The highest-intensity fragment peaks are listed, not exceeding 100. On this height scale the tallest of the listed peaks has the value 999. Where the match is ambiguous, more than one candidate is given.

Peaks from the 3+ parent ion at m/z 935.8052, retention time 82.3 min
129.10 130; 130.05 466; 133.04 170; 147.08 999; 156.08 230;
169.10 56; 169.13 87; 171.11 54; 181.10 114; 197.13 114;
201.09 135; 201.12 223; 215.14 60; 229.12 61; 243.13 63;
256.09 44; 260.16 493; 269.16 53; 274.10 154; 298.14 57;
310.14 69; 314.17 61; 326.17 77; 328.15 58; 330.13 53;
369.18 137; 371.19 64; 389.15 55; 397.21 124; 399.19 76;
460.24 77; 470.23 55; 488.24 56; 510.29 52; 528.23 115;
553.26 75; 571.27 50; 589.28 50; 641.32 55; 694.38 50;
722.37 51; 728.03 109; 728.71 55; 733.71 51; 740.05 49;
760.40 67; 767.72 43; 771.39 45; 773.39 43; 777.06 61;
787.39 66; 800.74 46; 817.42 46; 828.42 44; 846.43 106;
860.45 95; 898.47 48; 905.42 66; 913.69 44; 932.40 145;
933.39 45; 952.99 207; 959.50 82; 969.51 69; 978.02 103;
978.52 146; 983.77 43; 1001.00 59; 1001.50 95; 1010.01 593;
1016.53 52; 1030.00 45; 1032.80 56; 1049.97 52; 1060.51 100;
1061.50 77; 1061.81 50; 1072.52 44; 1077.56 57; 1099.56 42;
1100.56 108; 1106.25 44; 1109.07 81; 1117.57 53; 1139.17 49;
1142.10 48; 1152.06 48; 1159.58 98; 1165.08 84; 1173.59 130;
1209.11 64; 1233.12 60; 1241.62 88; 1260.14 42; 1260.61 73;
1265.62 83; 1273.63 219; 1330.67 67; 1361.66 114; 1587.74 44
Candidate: DGTITTKELGTVM[Oxidation]RSLGQNPTEAELQ
Match confidence: 0.99
Molecular formula: C116H197N33O45S | Calculated mass: 2804.3862 Da | Precursor error: +2.7 ppm | Explained intensity: 61% | Protein match: Calmodulin isoform X1 (LOC113505800, A0A7E5WVW2) | Observed mass: 2804.394 Da | Order not shown by the fragments: D1-T3, I4-T5, K7-E8, V12-R14, S15-L16, G17-Q18, P20-T21
Fragment matches: y1-NH3 130.05, y1 147.08, internal LG 171.11, internal TI-H2O 197.13, internal EA 201.09, internal TV 201.12, internal TI 215.14, y2-NH3 243.13, b3-H2O 256.09, y2 260.16, b3 274.10, internal PTE-H2O 310.14, internal AEL 314.17, internal PTE 328.15, internal EAE 330.13, b4-H2O 369.18, y3-H2O 371.19, internal PTEA 399.19, y4 460.24, b5-H2O 470.23, b5 488.24, internal PTEAE 528.23, b6-H2O 571.27, b6 589.28, internal PTEAEL 641.32, b14²⁺ 760.40, y7 787.39, b8-H2O 828.42, b8 846.43, b16²⁺ 860.45, b18²⁺ 952.99, b9 959.50, b19-H2O²⁺ 1001.00, b19-NH3²⁺ 1001.50, b19²⁺ 1010.01, b10 1016.53, b11-H2O 1099.56, b11-NH3 1100.56, b21²⁺ 1109.07, b11 1117.57, y21²⁺ 1159.58, b22-NH3²⁺ 1165.08, b22²⁺ 1173.59, b23²⁺ 1209.11, b24²⁺ 1273.63

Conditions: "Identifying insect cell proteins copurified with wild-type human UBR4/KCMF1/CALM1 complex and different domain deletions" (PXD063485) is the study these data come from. Taxon: Trichoplusia ni. Experimental condition: strain: High Five cells; material: purified recombinant human UBR4/KCMF1/CALM1 complex with copurified insect proteins; extract: HisTrap affinity and size-exclusion purification. Protein cleavage by Asp-N. Mass spectrometer Orbitrap Exploris 480, fragmentation HCD.